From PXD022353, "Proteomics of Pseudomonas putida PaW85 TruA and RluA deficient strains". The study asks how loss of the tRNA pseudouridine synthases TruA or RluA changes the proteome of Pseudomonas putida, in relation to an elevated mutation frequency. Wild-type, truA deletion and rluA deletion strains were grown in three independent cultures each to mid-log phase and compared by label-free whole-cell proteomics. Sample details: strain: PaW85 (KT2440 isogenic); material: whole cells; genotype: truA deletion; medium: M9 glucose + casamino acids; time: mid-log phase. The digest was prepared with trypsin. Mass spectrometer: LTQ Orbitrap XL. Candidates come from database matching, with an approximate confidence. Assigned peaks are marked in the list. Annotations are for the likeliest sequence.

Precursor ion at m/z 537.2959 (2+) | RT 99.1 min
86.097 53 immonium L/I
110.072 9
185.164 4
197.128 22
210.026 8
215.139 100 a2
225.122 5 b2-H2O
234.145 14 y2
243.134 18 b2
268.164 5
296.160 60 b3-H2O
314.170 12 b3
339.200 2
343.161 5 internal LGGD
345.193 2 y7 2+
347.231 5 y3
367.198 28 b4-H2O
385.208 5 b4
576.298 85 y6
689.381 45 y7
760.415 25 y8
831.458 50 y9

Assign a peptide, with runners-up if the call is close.
EIAALGGDISK [high, 99%]

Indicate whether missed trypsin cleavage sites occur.
Zero.